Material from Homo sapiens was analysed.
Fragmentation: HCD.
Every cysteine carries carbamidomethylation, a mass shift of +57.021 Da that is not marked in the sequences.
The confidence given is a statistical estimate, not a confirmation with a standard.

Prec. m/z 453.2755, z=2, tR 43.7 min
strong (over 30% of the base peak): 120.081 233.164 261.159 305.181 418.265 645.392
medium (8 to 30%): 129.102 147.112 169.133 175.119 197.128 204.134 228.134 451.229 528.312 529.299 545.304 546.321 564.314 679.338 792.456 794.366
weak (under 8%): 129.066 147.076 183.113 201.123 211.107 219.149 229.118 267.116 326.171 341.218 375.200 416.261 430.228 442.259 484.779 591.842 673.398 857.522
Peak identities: {"147.11": "y1 +K", "204.13": "y2 +G", "305.18": "y3 +T", "418.27": "y4 +I", "546.32": "y5 +Q", "645.39": "y6 +V", "792.46": "y7 +F", "261.16": "b2 +LF", "129.10": "y1-H2O", "201.12": "y4-NH3++", "528.31": "y5-H2O", "529.30": "y5-NH3", "233.16": "a2", "228.13": "internal VQ", "341.22": "internal VQI", "375.20": "internal FVQ", "120.08": "imm F"}
Best hit: LFVQITGK (confident, 99%)
Modified residues: none | Molecular formula: C43H72N10O11 | Calculated mass: 904.5382 Da | Precursor mass error: -1.9 ppm | Intensity explained: 72% | Organism: Homo sapiens | Neutral mass: 904.536 Da | Stretches of unproven order: none